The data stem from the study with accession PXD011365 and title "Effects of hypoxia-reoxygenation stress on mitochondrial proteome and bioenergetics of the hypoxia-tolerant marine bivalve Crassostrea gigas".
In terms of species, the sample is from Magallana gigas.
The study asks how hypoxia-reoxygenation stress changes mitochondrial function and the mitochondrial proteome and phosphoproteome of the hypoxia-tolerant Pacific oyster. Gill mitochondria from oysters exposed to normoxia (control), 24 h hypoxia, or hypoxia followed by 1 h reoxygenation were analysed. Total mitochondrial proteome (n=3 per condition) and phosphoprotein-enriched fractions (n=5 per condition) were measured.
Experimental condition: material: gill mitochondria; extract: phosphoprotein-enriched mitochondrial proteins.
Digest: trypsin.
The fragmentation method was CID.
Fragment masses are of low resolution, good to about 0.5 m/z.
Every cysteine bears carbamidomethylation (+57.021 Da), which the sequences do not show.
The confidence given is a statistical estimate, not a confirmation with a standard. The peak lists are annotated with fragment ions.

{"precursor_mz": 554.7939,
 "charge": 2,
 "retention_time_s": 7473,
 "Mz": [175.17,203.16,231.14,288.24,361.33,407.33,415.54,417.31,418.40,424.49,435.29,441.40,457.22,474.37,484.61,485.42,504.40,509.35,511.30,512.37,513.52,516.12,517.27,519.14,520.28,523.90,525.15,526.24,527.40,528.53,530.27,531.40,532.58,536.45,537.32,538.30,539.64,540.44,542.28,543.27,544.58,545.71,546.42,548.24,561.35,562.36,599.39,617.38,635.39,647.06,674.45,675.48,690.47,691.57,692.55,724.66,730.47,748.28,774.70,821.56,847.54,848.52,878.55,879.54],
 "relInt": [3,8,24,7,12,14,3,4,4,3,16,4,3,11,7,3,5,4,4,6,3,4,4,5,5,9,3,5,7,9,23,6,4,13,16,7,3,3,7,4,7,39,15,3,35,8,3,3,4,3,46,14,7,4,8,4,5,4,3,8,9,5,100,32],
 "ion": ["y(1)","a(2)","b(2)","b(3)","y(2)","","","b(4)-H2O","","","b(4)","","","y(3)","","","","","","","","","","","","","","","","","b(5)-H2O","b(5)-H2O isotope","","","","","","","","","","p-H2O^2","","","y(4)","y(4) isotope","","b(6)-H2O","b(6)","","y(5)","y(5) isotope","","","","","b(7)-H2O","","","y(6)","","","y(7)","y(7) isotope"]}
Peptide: TEGFLSLWR
Chance of being right: 0.99
Next best: nothing close
PTMs: none | Chemical formula: C52H77N13O14 | Theoretical neutral mass: 1107.5713 Da | Mass error: +1.8 ppm | Cleavages seen: 7 of 8 | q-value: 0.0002 | Precursor neutral mass: 1107.573 Da | Residues the ladder does not order: T1-E2